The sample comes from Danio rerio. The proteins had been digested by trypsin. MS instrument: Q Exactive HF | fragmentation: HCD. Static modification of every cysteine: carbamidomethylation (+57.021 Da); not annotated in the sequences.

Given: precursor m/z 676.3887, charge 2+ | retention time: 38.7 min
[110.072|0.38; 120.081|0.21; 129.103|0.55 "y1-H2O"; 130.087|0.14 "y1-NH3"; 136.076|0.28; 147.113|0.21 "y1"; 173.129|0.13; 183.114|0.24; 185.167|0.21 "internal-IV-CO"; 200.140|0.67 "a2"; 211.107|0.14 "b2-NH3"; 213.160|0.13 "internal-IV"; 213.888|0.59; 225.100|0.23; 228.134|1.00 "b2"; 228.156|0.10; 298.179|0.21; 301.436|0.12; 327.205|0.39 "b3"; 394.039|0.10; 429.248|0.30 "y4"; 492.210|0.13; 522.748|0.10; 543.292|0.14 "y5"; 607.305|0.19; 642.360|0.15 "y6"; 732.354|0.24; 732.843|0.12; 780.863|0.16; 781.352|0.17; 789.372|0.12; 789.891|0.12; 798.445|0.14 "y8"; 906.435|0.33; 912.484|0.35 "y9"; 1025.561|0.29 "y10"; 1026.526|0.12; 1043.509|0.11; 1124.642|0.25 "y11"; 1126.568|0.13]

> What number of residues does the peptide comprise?
Residues: 13.

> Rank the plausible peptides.
NIVINGVVNPNAK
Certainty: firm

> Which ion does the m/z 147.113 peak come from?
At m/z 147.113 the ion is y1, which denotes the last residue (K), charge 1+.